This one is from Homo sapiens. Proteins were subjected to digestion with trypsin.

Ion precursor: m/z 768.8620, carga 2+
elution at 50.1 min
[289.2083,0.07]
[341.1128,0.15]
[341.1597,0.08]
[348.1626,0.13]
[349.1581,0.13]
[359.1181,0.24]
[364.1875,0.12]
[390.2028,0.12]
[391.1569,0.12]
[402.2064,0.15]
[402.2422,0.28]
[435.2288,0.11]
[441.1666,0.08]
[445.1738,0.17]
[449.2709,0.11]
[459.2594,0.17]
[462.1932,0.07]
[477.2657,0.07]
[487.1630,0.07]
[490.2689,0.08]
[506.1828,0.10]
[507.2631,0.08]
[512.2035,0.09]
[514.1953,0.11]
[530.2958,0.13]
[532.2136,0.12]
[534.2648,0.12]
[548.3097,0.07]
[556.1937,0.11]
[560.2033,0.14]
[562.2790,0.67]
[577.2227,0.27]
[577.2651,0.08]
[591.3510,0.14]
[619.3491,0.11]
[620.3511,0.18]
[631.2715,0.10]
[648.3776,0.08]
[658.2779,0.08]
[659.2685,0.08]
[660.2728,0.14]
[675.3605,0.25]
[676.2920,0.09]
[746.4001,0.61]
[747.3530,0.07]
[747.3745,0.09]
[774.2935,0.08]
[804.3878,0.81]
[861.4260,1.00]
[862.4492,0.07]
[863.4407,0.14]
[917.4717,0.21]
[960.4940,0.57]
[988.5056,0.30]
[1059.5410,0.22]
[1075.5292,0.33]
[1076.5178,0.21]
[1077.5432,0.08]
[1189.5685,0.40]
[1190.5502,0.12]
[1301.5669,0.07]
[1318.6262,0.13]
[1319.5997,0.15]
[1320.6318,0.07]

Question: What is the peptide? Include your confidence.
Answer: AFENDVDALC(cam)NLR (confidence 99%)

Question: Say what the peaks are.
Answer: {"359.1181": "int END", "402.2422": "y3", "445.1738": "b4-NH3", "462.1932": "b4", "560.2033": "b5-NH3", "562.2790": "y4", "577.2227": "b5", "658.2779": "b6-H2O", "659.2685": "b6-NH3", "675.3605": "y5", "676.2920": "b6", "746.4001": "y6", "774.2935": "b7-NH3", "861.4260": "y7", "960.4940": "y8", "1075.5292": "y9", "1189.5685": "y10", "1301.5669": "y11-NH3", "1318.6262": "y11"}

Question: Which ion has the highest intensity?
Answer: m/z 861.4260: y7, the last 7 residues (DALCNLR), charge 1+.

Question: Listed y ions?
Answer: y3, y4, y5, y6, y7, y8, y9, y10 and y11.

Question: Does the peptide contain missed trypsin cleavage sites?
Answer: Missed cleavages: none.

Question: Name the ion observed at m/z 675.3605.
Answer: Peak at m/z 675.3605, assigned y5: the last 5 residues (LCNLR), charge 1+.